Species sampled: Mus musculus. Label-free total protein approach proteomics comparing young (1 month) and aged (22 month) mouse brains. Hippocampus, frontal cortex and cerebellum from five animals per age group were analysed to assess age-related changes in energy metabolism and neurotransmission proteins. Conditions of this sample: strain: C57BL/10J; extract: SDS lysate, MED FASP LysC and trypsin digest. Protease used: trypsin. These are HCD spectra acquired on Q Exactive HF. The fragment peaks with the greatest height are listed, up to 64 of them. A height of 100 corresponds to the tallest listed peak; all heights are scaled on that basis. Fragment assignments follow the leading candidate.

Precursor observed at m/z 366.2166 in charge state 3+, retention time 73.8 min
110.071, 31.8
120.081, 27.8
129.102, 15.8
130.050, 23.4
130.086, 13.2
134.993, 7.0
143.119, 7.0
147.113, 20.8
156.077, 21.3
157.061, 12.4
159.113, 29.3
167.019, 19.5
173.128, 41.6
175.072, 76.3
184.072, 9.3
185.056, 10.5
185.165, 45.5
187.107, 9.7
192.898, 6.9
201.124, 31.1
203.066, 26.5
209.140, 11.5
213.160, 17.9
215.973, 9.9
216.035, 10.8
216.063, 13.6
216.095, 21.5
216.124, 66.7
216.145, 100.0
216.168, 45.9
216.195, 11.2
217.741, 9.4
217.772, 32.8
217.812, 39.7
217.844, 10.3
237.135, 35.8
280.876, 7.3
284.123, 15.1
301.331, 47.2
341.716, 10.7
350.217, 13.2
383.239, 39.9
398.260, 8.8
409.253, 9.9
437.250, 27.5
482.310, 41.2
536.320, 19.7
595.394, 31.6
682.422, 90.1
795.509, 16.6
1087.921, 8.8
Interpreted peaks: 147.113 [y1 +K]; 383.239 [y3 +HV]; 482.310 [y4 +V]; 595.394 [y5 +L]; 682.422 [y6 +S]; 341.716 [y6++]; 795.509 [y7 +L]; 398.260 [y7++]; 203.066 [b2 +DS]; 129.102 [y1-H2O]; 130.086 [y1-NH3]; 185.056 [b2-H2O]; 284.123 [b3-H2O]; 175.072 [a2]; 350.217 [internal LVH]; 437.250 [internal SLVH]; 110.071 [H immonium]
ID: DSVLSLVHVK [secure, 99%]
Elemental formula: C49H85N13O15 | Mass error: -0.8 ppm | Backbone bonds with an ion: 7 of 9